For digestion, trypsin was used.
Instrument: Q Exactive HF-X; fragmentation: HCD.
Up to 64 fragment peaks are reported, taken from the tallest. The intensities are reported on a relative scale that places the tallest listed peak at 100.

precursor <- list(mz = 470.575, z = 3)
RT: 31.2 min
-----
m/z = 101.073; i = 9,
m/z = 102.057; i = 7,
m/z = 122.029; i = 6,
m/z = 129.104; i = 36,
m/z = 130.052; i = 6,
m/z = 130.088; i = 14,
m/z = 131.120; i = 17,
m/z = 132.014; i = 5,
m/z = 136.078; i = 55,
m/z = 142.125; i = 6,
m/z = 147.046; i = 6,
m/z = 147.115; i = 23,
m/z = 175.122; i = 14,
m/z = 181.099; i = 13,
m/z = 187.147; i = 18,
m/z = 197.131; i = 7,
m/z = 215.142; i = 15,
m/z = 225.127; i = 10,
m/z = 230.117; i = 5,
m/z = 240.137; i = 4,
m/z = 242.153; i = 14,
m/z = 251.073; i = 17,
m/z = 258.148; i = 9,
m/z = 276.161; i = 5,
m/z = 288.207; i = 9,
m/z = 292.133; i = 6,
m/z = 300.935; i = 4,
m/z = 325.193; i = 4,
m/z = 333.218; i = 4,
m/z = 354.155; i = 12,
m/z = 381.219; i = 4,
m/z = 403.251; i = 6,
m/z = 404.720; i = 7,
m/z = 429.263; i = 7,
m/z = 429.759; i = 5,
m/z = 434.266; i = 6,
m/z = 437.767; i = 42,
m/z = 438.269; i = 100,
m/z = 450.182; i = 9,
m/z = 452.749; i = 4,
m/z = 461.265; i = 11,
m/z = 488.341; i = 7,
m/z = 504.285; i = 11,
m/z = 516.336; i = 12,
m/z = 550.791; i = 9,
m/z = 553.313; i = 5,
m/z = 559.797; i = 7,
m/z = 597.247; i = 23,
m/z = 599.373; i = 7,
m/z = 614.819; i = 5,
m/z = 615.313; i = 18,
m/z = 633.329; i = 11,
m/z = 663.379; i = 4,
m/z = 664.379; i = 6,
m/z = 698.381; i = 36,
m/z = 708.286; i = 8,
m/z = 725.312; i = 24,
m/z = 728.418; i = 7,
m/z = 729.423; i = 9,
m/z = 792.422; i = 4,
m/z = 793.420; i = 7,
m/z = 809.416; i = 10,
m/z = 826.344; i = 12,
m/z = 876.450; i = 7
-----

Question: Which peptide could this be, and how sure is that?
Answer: YQEIDKESEIR (0.99)

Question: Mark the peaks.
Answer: 101.073 is imm. Q | 102.057 is imm. E | 136.078 is imm. Y | 175.122 is y1 | 288.207 is y2 | 292.133 is b2 | 381.219 is y6++ | 504.285 is y4 | 550.791 is y9-H2O++ | 559.797 is y9++ | 614.819 is y10-H2O++ | 615.313 is y5-H2O | 633.329 is y5 | 876.450 is y7

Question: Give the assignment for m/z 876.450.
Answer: The peak at m/z 876.450 is y7: the last 7 residues (DKESEIR), charge 1+.